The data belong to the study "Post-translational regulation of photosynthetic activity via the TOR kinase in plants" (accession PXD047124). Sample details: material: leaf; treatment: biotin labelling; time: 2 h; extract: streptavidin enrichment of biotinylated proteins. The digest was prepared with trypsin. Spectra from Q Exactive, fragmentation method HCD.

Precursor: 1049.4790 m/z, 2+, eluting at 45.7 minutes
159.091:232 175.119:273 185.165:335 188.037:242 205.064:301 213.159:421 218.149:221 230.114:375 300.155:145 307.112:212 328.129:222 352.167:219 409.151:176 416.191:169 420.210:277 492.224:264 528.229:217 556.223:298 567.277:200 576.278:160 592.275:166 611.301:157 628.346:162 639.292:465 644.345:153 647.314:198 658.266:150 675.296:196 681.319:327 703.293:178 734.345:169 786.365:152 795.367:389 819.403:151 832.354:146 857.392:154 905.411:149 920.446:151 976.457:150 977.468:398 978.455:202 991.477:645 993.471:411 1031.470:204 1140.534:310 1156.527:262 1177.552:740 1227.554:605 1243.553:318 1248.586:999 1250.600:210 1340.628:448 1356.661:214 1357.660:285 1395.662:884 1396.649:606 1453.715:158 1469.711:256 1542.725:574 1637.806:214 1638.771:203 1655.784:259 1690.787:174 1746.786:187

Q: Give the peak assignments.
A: 218.149 (y2 +AK), 420.210 (y4 +SD), 567.277 (y5 +F), 681.319 (y6 +N), 795.367 (y7 +N), 991.477 (y9 +PV), 1177.552 (y11 +EG), 1248.586 (y12 +A), 1395.662 (y13 +F), 1542.725 (y14 +F), 1746.786 (y16 +GF), 205.064 (b2 +GM(ox)), 409.151 (b4 +FG), 556.223 (b5 +F), 703.293 (b6 +F), 1031.470 (y10-NH3), 492.224 (b5-CH4SO), 639.292 (b6-CH4SO), 786.365 (b7-CH4SO), 832.354 (b7-H2O), 528.229 (a5), 675.296 (a6), 352.167 (int FGF)

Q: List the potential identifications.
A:
- GM(ox)FGFFFAEGPVNNFSDAK (prob. 90%)

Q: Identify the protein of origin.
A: glutamate-1-semialdehyde 2,1-aminomutase (LOC104237424, A0A1U7XTS3, Nicotiana sylvestris), residues 406 to 424; number of other genes with the same peptide: 2.

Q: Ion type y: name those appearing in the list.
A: y2, y4, y5, y6, y7, y9, y11, y12, y13, y14 and y16.

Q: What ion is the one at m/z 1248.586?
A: The m/z 1248.586 peak is y12, meaning the last 12 residues (AEGPVNNFSDAK), charge 1+.